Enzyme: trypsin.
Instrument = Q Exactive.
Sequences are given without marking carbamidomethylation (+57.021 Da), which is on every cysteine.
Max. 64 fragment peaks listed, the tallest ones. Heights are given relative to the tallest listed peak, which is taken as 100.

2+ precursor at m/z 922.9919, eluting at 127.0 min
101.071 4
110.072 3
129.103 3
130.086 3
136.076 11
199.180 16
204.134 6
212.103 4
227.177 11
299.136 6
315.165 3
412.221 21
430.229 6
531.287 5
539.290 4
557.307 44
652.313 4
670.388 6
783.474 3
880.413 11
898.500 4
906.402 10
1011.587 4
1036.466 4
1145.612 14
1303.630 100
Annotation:
y2 +GK	204.134
y6	557.307
y7 +L	670.388
y8 +I	783.474
y9 +D	898.500
y10 +L	1011.587
b2 +II	227.177
y1-H2O	129.103
y1-NH3	130.086
y4-NH3	315.165
a2	199.180
Imm-Q	101.071
Imm-Y	136.076
Peptide: IIYSGGQDLDILPQGAGK 0.90
Modified residues: none
Precursor error: +0.7 ppm
Matched intensity: 38%
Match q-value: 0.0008
Residues whose order the peaks leave open: Y3-D8, P13-A16, G17-K18